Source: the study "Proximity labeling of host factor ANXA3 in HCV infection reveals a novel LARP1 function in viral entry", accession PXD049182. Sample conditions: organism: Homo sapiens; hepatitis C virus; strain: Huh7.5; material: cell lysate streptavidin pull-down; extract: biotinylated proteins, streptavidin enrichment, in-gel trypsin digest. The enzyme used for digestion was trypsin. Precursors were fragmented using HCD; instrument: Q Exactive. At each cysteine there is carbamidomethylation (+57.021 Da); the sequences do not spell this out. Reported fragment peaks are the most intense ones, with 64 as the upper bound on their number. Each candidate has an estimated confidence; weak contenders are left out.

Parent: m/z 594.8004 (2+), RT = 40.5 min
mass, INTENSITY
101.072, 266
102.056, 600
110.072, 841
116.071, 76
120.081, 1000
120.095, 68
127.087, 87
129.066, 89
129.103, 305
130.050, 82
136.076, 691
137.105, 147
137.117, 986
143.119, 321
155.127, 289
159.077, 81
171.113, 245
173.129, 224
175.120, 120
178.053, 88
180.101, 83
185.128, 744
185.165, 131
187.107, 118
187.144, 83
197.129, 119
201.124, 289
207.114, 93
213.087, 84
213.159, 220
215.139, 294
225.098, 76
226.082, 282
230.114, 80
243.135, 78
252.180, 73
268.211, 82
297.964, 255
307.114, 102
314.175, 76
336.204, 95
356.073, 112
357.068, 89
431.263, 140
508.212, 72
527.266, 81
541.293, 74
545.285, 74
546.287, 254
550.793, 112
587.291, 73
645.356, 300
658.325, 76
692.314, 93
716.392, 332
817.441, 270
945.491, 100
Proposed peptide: ENQTAVDVFR[Label:13C(6)15N(4)] (confidence 99%)
Mods: a heavy SILAC label on R10 | Theoretical neutral mass: 1187.5810 Da | Precursor mass error: +4.4 ppm | Matched intensity: 35% | Protein: GTP-binding protein Rheb (RHEB, Q15382) | Residues: 152-161 | Precursor neutral mass: 1187.586 Da | Residues whose order the peaks leave open: E1-N2, V8-F9
Annotation: immonium F = 120.081 | y1 = 185.128 | a1 = 102.056 | y6 = 716.392 | y5 = 645.356 | b2-18 = 226.082 | y7 = 817.441 | immonium Q = 101.072 | y4 = 546.287 | y3 = 431.263 | y8 = 945.491 | y5-18^2 = 314.175